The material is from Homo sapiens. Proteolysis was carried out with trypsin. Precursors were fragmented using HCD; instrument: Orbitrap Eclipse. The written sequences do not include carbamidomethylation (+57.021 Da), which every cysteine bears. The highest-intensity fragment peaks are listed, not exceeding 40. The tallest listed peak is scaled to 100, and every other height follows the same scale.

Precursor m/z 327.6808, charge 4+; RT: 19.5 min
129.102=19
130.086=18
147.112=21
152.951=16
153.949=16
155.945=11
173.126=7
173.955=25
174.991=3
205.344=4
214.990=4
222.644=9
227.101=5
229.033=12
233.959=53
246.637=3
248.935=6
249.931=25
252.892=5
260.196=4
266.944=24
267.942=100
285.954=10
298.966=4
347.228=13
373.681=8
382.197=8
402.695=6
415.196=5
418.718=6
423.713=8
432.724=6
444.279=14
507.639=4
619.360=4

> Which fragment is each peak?
y1 (147.112), y2 (260.196), y3 (347.228), y4 (444.279), y4^2+ (222.644), b6^2+ (382.197), y1-H2O (129.102), y1-NH3 (130.086), b2-NH3 (227.101), b6-NH3^2+ (373.681), b7-H2O^2+ (423.713)

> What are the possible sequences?
KDHRPETPSIK - 99%

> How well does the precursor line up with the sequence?
We calculate m/z 327.6821, so the error is -4.0 ppm.